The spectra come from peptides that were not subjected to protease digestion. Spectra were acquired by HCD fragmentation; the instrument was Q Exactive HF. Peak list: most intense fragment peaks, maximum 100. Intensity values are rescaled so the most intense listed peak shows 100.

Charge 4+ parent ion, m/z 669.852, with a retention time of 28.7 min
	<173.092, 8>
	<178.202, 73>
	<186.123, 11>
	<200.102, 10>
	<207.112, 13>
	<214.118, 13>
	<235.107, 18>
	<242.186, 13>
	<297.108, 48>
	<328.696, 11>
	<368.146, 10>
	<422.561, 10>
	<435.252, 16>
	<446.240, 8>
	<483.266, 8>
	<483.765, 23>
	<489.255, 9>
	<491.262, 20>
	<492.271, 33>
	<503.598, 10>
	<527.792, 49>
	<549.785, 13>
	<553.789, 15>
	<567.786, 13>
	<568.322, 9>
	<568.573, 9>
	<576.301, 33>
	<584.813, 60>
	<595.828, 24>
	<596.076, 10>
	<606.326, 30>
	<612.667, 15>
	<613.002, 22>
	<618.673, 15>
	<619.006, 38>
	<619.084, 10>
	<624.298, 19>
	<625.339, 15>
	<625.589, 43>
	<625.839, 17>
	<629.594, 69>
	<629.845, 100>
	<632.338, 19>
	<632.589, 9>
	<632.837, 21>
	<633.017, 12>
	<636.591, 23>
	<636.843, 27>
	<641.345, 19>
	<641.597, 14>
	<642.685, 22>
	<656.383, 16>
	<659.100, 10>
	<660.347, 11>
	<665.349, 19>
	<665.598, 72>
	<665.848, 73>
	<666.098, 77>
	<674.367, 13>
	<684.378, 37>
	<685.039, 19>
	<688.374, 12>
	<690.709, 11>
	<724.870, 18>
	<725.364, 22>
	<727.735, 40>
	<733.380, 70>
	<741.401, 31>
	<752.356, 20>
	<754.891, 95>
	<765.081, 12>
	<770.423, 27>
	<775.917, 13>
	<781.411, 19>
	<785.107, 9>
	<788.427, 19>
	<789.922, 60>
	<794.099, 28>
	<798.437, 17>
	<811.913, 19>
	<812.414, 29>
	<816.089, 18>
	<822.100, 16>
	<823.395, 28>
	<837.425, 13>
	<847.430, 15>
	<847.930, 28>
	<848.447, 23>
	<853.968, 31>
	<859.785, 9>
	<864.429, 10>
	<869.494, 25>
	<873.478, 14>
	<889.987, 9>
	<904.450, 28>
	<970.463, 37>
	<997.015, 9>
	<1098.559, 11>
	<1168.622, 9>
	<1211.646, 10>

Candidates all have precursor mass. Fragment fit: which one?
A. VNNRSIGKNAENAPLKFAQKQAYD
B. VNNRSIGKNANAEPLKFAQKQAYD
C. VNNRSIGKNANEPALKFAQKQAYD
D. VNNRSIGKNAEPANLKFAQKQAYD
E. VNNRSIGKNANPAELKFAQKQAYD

E, namely VNNRSIGKNANPAELKFAQKQAYD. Matches (b and y ions) = 32 for A, 36 for B, 36 for C, 32 for D and 38 for E.

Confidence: 99%
Fragment matches: y13++ (754.891), parent-NH3++++ M+2 (666.098), parent-NH3++++ M+1 (665.848), parent-NH3++++ (665.598), b14++ (733.380), b11++ (584.813), b15++ (789.922), b10++ (527.792), y2+ (297.108), b20+++ (727.735), y8+ (970.463), b6+ (684.378), b11-NH3++ (576.301), b9++ (492.271), b16++ (853.968), b7+ (741.401), y10++ (606.326), y14++ M+1 (812.414), b22+++ (794.099), y15++ M+1 (847.930), y16++ (904.450), y7+ (823.395), b21+++ (770.423), b8+ (869.494), b9-NH3++ (483.765), b23+++ (848.447), y6+ (752.356), int(KQAY) (491.262), y5+ (624.298), parent-H2O++++ (665.349), b15-NH3++ (781.411), b19+++ (685.039), y14++ (811.913), b14-NH3++ (724.870), int(AY) (235.107), b8++ (435.252), a6+ (656.383), y15++ (847.430), b17+++ (618.673), b2+ (214.118), y9++ (549.785), int(LK) (242.186), int(AY-CO) (207.112), a2+ (186.123), b13-NH3++ (660.347), y9+ (1098.559), b12+++ (422.561), y13+++ (503.598), y3+ (368.146), y10+ (1211.646), int(AQ) (200.102), b11+ (1168.622), b14+++ (489.255), y23+++ (859.785), y18++ (997.015), b13+++ (446.240), b9-H2O++ (483.266)